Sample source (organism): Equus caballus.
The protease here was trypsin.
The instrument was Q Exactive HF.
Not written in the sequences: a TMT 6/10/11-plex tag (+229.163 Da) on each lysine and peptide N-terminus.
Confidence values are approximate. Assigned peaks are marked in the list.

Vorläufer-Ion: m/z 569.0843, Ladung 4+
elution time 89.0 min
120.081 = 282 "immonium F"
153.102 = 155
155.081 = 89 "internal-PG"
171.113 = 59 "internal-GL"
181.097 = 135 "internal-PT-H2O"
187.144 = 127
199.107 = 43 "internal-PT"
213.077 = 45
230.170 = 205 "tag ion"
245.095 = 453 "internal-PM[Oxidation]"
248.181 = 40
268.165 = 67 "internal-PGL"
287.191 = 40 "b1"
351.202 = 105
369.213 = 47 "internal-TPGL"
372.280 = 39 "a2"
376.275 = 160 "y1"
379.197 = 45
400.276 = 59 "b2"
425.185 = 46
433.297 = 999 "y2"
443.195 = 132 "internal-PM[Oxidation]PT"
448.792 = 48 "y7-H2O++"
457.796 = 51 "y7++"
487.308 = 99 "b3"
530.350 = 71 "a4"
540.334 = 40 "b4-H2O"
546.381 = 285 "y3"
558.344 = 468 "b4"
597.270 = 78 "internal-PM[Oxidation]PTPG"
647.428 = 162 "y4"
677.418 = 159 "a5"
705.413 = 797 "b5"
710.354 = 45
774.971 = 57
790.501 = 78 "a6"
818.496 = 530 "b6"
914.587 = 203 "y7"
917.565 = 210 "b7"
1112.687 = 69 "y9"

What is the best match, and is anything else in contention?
{"GISAFLVPM[Oxidation]PTPGLTLGK": "99%"}

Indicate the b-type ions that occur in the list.
b1, b2, b3, b4, b5, b6 and b7.